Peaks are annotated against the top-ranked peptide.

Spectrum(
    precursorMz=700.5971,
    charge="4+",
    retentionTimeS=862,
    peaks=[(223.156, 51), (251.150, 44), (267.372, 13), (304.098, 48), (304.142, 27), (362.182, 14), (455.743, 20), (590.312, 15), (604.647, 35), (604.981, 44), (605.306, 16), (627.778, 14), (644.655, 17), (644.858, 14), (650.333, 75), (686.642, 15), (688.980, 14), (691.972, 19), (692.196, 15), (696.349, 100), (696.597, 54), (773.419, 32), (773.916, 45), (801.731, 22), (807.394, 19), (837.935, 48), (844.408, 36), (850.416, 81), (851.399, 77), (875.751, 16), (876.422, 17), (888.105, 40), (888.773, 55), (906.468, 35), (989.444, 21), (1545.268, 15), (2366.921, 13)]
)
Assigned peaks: 773.419: y6 | 455.743: y7++ +H | 644.858: y10++ +IQH | 837.935: y13++ +EKE | 906.468: y14++ +H | 604.647: y14+++ | 650.333: y15+++ +H | 807.394: y19+++ | 850.416: y20+++ +E | 888.105: y21+++ +L | 251.150: b2 +HL | 851.399: b7 | 627.778: b10++ +HHE | 875.751: b21+++ | 362.182: b3-H2O | 223.156: a2 | 696.349: precursor-NH3++++ | 604.981: y14+++ isotope | 696.597: precursor-NH3++++ isotope
Leading candidate: HLEEQVDHHEKEIQHHEEAIRR - 99%
Elemental formula: C118H183N41O39 | Error: -0.1 ppm | Matched intensity: 66% | Backbone bonds with an ion: 11 of 21 | Observed mass: 2798.359 Da

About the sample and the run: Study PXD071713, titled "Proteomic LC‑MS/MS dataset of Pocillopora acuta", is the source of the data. The sample originates from Pocillopora acuta. Sample details: material: whole larvae (pool of 10); time: planula larva. Enzyme: trypsin. Fragmentation was carried out by HCD, with Q Exactive HF as the instrument.